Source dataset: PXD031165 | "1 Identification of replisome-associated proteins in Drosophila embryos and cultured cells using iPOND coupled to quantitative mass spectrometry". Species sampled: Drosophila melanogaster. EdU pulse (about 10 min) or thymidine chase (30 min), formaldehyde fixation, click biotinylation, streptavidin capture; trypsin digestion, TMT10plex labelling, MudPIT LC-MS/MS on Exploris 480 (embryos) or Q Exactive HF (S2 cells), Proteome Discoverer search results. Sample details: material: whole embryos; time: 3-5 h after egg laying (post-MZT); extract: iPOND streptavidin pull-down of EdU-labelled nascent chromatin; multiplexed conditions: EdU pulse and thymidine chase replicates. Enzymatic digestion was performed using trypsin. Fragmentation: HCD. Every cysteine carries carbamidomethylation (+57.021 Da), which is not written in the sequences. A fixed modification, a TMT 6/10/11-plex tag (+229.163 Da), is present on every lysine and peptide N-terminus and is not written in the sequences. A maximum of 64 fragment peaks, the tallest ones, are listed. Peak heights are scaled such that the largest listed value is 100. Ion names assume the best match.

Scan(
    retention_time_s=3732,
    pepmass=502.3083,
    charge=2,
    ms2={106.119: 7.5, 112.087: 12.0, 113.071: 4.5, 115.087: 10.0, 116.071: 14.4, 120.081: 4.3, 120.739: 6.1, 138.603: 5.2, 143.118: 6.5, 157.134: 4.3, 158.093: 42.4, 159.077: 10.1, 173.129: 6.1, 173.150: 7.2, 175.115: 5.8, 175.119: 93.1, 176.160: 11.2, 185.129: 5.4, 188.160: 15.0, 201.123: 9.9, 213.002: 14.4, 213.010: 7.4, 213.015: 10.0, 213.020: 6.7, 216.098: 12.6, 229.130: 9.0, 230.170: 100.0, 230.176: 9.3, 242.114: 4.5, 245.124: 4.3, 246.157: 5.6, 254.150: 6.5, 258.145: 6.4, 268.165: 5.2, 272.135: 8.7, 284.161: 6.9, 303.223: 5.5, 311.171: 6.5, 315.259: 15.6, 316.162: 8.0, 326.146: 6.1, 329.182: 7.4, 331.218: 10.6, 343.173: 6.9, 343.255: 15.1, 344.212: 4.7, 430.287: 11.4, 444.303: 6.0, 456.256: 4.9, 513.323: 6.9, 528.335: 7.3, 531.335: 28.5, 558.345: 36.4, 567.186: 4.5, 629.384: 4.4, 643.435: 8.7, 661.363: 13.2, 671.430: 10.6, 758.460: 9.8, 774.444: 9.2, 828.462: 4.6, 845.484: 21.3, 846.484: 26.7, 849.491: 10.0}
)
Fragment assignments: tag ion (230.170) | y1 (175.119) | y1-NH3 (158.093) | b4 (558.345) | a1 (315.259) | b1 (343.255) | y7 (661.363) | int(SAG) (216.098) | imm. R-NH3 (112.087) | b2 (430.287) | b5 (671.430) | b6 (758.460) | y2-NH3 (229.130) | a5 (643.435) | y3-NH3 (316.162) | int(SAGL) (329.182) | int(GLS) (258.145) | y2 (246.157)
Leading candidate: ISAGLSAR
Match probability: 98%
Chemical formula: C40[13C]4H79N12[15N]O13
Backbone bonds with an ion: 6 of 7
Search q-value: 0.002
Stretches of unproven order: A3-G4